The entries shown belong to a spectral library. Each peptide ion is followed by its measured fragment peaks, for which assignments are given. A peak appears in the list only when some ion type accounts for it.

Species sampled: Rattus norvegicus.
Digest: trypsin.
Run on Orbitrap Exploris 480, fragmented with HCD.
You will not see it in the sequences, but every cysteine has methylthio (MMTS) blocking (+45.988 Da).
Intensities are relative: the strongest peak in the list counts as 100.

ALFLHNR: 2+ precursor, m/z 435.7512
799.459,4 y6
686.372,100 y5
669.347,7 y5-NH3
539.304,57 y4
522.276,3 y4-NH3
426.221,58 y3
409.194,7 y3-NH3
400.231,14 y6(2+)
398.219,4 int FLH
343.690,34 y5(2+)
332.196,13 b3
289.162,13 y2
272.134,3 y2-NH3
270.156,14 y4(2+)
261.159,7 int LF
251.150,2 int LH
233.164,17 int LF-CO
185.128,32 b2
175.119,64 y1
158.092,3 y1-NH3
157.133,71 a2
120.081,56 imm. F
112.086,3 imm. R-NH3
110.071,15 imm. H
Confidence: 0.99

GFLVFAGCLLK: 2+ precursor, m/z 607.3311
1009.557,18 y9
896.473,52 y8
797.404,100 y7
650.336,31 y6
522.283,4 y4
425.134,4 int FAGC
417.250,5 b4
391.145,7 int AGCL
389.253,4 a4
373.279,5 y3
320.112,7 int GCL
318.181,58 b3
261.161,4 int FL
260.197,10 y2
233.166,4 int FL-CO
213.160,10 int LV
205.097,54 b2
185.165,22 int LV-CO
177.102,45 a2
147.113,12 y1
130.086,6 y1-NH3
129.102,9 y1-H2O
120.081,41 imm. F
Confidence: 0.99

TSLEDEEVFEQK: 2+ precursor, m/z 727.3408
1265.582,31 y10
1152.507,77 y9
1134.487,22 y9-H2O
1023.466,100 y8
909.434,29 y7 13C
908.431,28 y7
779.394,30 y6
650.348,25 y5
551.283,58 y4
413.206,15 b4-H2O
404.210,21 y3
284.160,47 b3-H2O
275.170,27 y2
258.143,19 y2-NH3
189.087,58 b2
171.076,16 b2-H2O
161.092,32 a2
147.113,48 y1
130.085,17 y1-NH3
129.102,55 y1-H2O
120.080,15 imm. F
Confidence: 0.99

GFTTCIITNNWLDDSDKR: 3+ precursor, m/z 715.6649
1476.717,12 y12
1363.628,38 y11
1346.608,14 y11-NH3
1262.569,18 y10
1148.537,31 y9
1034.497,27 y8
970.949,18 y16(2+)
920.427,19 y15(2+)
869.896,34 y14(2+)
848.412,64 y7
795.394,24 y13(2+)
738.859,44 y12(2+)
735.325,48 y6
682.317,41 y11(2+)
631.794,14 y10(2+)
620.299,19 y5
505.274,11 y4
407.192,11 b4
389.180,15 b4-H2O
352.100,11 int TTC
334.089,13 int TTC-H2O
306.143,14 b3
303.214,41 y2
263.088,14 int CI
251.052,12 int TC
235.093,16 int CI-CO
215.140,17 int IT
205.097,42 b2
203.103,11 int TT
187.144,15 int IT-CO
185.092,29 int TT-H2O
177.102,100 a2
175.119,17 y1
159.092,37 imm. W
120.081,95 imm. F
Confidence: 0.99